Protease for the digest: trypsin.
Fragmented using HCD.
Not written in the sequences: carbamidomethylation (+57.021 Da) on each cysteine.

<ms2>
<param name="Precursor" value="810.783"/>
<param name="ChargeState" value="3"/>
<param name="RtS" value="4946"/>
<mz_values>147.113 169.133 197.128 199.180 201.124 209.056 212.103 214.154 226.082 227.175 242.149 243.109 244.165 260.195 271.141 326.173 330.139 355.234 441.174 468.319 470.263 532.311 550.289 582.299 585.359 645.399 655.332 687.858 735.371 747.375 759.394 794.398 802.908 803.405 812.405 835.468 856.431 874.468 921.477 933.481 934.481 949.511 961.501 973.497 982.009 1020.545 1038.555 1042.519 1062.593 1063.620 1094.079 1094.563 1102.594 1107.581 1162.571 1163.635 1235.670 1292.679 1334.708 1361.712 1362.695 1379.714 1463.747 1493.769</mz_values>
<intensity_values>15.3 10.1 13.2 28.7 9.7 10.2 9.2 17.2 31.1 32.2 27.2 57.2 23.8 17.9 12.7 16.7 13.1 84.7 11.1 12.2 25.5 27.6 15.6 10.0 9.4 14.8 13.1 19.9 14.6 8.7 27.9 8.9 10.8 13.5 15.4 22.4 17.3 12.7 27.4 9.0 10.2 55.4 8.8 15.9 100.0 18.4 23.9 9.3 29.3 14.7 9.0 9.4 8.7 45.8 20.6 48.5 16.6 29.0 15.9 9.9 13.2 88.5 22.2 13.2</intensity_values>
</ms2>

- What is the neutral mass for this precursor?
  The calculation (m/z − 1.00728) × 3 returns 2429.327 Da.

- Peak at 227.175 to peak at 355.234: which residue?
  The residue matching the gap of 128.059 is glutamine (Q), residue mass 128.059.

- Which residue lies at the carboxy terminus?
  Lysine, symbol K.

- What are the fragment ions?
  147.113 y1, 244.165 y2, 470.263 y4, 735.371 y6, 921.477 y8, 1020.545 y9, 1107.581 y10, 1334.708 y12, 1463.747 y13, 933.481 y17++, 982.009 y18++, 1038.555 y19++, 227.175 b2, 355.234 b3, 468.319 b4, 1094.079 b20++, 973.497 y18-NH3++, 199.180 a2

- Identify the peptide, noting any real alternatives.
  LLQLPSTTIENISVSVHQPQ[Deamidated]PK
Estimated confidence: fairly high, 95%
Next best: none found

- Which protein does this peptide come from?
  Ubiquitin-associated protein 2 (UBAP2, Q5T6F2), residues 480 to 501.

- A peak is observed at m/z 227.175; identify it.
  m/z 227.175 represents b2, namely the first 2 residues (LL), charge 1+.

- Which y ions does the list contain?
  y1, y2, y4, y6, y8, y9, y10, y12, y13, y17, y18 and y19.

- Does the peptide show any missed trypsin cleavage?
  No.